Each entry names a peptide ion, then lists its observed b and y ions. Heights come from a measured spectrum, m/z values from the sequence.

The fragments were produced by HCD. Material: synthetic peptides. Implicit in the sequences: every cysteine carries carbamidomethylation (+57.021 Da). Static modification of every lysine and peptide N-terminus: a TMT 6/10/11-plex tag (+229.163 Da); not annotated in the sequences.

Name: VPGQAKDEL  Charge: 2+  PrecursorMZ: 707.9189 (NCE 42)
329.239	999	b1
426.291	10	b2
483.313	30	b3
520.337	30	b6++
543.803	60	y8++
577.850	100	b7++
611.371	60	b4
642.372	30	b8++
682.409	40	b5
733.429	170	y4
804.466	150	y5
932.525	90	y6
989.547	140	y7
1086.599	829	y8

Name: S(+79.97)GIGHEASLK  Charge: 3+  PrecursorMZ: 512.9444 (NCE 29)
288.700	30	y3++
376.276	599	y1
381.181	659	b5++
397.169	40	b1
445.702	999	b6++
457.269	80	y6++
481.221	490	b7++
485.780	90	y7++
489.360	300	y2
524.737	130	b8++
567.274	90	b3
576.392	579	y3
624.296	120	b4
647.429	659	y4
761.354	50	b5
776.472	310	y5

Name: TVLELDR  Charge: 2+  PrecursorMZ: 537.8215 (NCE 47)
175.119	999	y1
290.146	70	y2
331.218	330	b1
403.230	120	y3
430.286	360	b2
532.273	30	y4
543.370	200	b3
645.357	20	y5
672.413	130	b4
744.425	30	y6

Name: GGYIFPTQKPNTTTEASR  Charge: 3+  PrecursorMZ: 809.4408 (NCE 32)
175.119	380	y1
262.151	60	y2
287.192	110	b1
333.188	370	y3
344.213	140	b2
462.231	50	y4
488.738	20	y9++
507.276	490	b3
563.278	60	y5
620.361	739	b4
664.326	70	y6
667.367	110	y10++
725.927	699	b9++
731.397	70	y11++
765.374	80	y7
767.429	809	b5
774.453	60	b10++
781.920	20	y12++
830.447	310	y13++
879.417	50	y8
881.998	30	b12++
903.981	140	y14++
965.529	80	b7
976.469	999	y9
983.046	20	b14++
1047.567	90	b15++
1083.086	20	b16++
1093.588	100	b8
1126.602	140	b17++
1333.727	80	y10
1461.786	30	y11
1562.834	20	y12
1659.886	80	y13

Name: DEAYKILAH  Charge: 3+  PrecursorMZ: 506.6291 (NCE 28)
156.077	380	y1
227.114	120	y2
340.198	30	y3
345.197	20	b1
453.282	20	y4
474.240	10	b2
533.303	290	b5++
545.277	30	b3
587.345	10	y8++
589.845	360	b6++
646.387	659	b7++
681.905	999	b8++

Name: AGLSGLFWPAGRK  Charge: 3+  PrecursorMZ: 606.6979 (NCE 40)
120.081	579	imm. F
266.692	10	y2++
295.203	20	y3++
301.207	200	b1
358.229	230	b2
376.276	549	y1
379.248	240	y5++
471.313	470	b3
472.287	120	y6++
545.822	80	y7++
558.345	170	b4
589.398	60	y3
602.364	70	y8++
615.366	749	b5
630.874	60	y9++
660.435	90	y4
674.390	140	y10++
721.909	60	b12++
728.450	999	b6
757.488	789	y5
759.443	220	y12++
875.519	679	b7
943.568	230	y6
1061.598	130	b8
1090.636	200	y7
1203.720	40	y8
1260.741	100	y9
1286.709	20	b11
1347.773	120	y10
1517.879	20	y12

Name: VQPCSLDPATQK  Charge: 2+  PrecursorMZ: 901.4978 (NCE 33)
329.239	599	b1
376.276	240	y1
457.297	919	b2
504.334	130	y2
554.350	10	b3
605.382	130	y3
673.353	30	y10++
676.419	30	y4
714.381	40	b4
737.382	10	y11++
773.472	999	y5
801.413	50	b5
888.499	90	y6
914.497	40	b6
1001.583	20	y7
1029.524	400	b7
1088.615	30	y8
1197.614	20	b9
1248.646	20	y9
1345.698	160	y10
1473.757	20	y11

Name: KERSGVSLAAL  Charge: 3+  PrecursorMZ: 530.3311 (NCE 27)
132.102	523	y1
203.139	571	y2
274.176	48	y3
558.351	24	b6++
601.867	71	b7++
658.409	309	b8++
693.927	999	b9++
729.446	761	b10++

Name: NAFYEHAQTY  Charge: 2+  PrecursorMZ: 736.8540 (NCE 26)
182.081	50	y1
283.129	60	y2
344.213	20	b1
411.187	70	y3
415.250	30	b2
496.245	500	b6++
531.764	470	b7++
562.319	70	b3
595.793	999	b8++
619.283	80	y5
646.317	400	b9++
725.382	100	b4
748.326	20	y6
854.425	370	b5
991.484	190	b6
1062.521	150	b7